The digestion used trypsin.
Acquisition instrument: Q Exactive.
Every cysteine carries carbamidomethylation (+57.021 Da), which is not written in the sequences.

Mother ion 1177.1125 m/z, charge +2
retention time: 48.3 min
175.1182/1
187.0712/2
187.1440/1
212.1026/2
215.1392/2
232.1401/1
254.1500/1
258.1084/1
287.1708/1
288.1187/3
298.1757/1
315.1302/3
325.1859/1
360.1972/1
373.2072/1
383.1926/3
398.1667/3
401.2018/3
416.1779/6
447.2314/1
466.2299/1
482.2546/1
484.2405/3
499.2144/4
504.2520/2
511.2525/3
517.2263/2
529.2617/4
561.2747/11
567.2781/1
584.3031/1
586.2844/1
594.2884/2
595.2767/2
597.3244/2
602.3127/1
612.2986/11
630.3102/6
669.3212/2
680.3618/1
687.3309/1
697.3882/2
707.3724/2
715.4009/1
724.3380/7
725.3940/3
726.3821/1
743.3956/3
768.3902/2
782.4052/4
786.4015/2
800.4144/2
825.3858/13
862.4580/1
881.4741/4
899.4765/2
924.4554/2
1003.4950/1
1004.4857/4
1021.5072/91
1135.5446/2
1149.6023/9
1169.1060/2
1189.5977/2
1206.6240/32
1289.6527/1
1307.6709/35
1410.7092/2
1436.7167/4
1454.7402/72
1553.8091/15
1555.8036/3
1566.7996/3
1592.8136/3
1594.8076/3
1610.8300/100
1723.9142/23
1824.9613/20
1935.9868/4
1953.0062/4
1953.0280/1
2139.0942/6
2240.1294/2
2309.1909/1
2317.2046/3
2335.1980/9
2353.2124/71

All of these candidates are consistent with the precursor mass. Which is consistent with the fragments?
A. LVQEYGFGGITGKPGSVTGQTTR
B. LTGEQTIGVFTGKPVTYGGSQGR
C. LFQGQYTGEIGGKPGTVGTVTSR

Candidate B: LTGEQTIGVFTGKPVTYGGSQGR. Matched b and y ions: 2 for A, 29 for B and 2 for C.

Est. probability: 99%
Fragment ions:
175.1182: y1 +R
232.1401: y2 +G
360.1972: y3 +Q
447.2314: y4 +S
504.2520: y5 +G
561.2747: y6 +G
724.3380: y7 +Y
825.3858: y8 +T
924.4554: y9 +V
1021.5072: y10 +P
1149.6023: y11 +K
1206.6240: y12 +G
1307.6709: y13 +T
1454.7402: y14 +F
1553.8091: y15 +V
1610.8300: y16 +G
1723.9142: y17 +I
862.4580: y17++
1824.9613: y18 +T
1953.0280: y19 +Q
2139.0942: y21 +GE
2240.1294: y22 +T
215.1392: b2 +LT
401.2018: b4 +GE
529.2617: b5 +Q
630.3102: b6 +T
743.3956: b7 +I
800.4144: b8 +G
899.4765: b9 +V
1003.4950: y10-H2O
1004.4857: y10-NH3
1189.5977: y12-NH3
1289.6527: y13-H2O
1436.7167: y14-H2O
1592.8136: y16-H2O
1935.9868: y19-NH3
254.1500: b3-H2O
383.1926: b4-H2O
511.2525: b5-H2O
612.2986: b6-H2O
782.4052: b8-H2O
881.4741: b9-H2O
187.1440: a2
373.2072: a4
602.3127: a6
715.4009: a7
2353.2124: parent
187.0712: int. GE
258.1084: int. EQ
287.1708: int. TGK
288.1187: int. TGE
298.1757: int. PVT
315.1302: int. GEQ
416.1779: int. TGEQ